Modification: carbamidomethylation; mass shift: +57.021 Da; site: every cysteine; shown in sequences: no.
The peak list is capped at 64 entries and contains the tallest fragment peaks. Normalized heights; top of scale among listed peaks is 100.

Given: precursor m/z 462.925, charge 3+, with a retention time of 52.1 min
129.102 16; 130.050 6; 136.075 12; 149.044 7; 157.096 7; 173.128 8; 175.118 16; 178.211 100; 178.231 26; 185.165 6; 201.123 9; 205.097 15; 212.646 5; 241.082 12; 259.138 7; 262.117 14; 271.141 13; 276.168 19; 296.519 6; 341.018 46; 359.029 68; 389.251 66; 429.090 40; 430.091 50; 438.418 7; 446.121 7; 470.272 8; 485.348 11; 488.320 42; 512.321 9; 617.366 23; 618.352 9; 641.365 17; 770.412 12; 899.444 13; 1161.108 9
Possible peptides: {"IK(gg)GVEEEVLTR": "very strong"}
Modifications: a diglycine remnant of ubiquitin on K2 | Calculated monoisotopic mass: 1385.7514 Da | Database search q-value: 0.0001 | Source protein: Coiled-coil domain-containing protein 138 (CCDC138, Q96M89) | Residues: 229-239 | Taxon: Homo sapiens | Observed mass: 1385.753 Da
Peak annotations: y3 = 389.25, y4 = 488.32, y5 = 617.37, y2 = 276.17, b5 = 641.37, y1 = 175.12, b7 = 899.44, b6 = 770.41, b4 = 512.32, y2-NH3 = 259.14

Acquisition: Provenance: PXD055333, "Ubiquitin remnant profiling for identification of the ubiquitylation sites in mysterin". Species of origin: Homo sapiens. Protease: trypsin. Tandem mass spectra were obtained on Orbitrap Fusion Lumos by means of HCD fragmentation.